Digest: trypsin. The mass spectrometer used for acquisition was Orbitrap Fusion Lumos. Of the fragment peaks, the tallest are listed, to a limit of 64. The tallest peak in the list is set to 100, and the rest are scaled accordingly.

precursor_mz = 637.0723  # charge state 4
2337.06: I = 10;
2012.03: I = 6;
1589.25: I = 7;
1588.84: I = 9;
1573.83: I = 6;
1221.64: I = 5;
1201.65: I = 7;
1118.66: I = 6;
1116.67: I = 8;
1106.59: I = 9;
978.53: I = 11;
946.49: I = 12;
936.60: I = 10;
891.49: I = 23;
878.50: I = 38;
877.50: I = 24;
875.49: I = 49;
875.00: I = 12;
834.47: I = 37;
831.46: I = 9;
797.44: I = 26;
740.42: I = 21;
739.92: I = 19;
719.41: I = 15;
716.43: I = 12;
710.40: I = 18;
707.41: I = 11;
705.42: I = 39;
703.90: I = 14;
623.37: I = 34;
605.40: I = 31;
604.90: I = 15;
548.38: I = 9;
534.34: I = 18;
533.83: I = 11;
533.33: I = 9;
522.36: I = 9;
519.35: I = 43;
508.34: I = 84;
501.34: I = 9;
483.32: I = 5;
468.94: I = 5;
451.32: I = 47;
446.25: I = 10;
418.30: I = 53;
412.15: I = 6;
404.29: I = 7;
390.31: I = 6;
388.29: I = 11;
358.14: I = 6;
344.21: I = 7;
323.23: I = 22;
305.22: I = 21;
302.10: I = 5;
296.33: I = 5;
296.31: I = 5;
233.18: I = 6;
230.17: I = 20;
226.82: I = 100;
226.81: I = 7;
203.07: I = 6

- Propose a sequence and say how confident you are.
  (+304.21)-ITWEGSQNQDADVSSDGK(+304.21)
Confidence: 99%

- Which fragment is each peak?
  - 203.07: int SD
- 302.10: int DAD
- 305.22: tag ion
- 358.14: int NQD
- 390.31: a1
- 418.30: b1
- 451.32: y1
- 501.34: b2-H2O
- 508.34: y2
- 519.35: b2
- 623.37: y3
- 705.42: b3
- 710.40: y4
- 797.44: y5
- 834.47: b4
- 878.50: y6-H2O
- 891.49: b5
- 978.53: b6
- 1106.59: b7